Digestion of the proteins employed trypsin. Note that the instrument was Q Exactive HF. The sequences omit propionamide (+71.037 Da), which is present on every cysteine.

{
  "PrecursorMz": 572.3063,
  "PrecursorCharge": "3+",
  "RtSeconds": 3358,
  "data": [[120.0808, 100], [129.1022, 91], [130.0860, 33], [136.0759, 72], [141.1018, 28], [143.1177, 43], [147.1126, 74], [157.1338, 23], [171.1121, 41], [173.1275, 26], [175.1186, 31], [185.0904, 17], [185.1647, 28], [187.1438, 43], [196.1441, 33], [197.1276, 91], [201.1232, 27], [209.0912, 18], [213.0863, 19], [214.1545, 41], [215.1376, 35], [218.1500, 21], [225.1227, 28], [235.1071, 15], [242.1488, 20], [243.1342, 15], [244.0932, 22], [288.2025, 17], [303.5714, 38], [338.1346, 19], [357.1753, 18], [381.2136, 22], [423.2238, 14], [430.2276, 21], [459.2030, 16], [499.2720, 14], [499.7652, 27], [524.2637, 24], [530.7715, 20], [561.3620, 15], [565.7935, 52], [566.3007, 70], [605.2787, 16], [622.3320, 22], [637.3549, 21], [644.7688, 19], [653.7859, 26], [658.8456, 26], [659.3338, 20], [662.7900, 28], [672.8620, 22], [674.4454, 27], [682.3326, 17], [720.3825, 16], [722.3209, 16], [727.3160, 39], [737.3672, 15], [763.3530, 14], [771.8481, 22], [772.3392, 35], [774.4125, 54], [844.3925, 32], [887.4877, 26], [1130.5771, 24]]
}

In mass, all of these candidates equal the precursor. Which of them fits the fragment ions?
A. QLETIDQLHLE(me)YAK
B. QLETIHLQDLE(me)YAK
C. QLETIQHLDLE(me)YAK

Option A, QLETIDQLHLE(me)YAK. Count the b and y ions that match: 12 for A, 10 for B and 10 for C.

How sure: probable, 90%
Identified fragments: y1 (147.1126), y2 (218.1500), y3 (381.2136), y4 (524.2637), y5 (637.3549), y6 (774.4125), y7 (887.4877), y9 (1130.5771), y9++ (565.7935), y10++ (622.3320), y11++ (672.8620), b2 (242.1488), y1-H2O (129.1022), y1-NH3 (130.0860), y2-NH3 (201.1232), y8-H2O++ (499.2720), y8-NH3++ (499.7652), b2-NH3 (225.1227), b6-H2O (682.3326), b9-H2O++ (530.7715), b11-H2O++ (658.8456), b11-NH3++ (659.3338), a2 (214.1545), precursor-H2O+++ (566.3007), internal IDQ (357.1753), immonium Y (136.0759)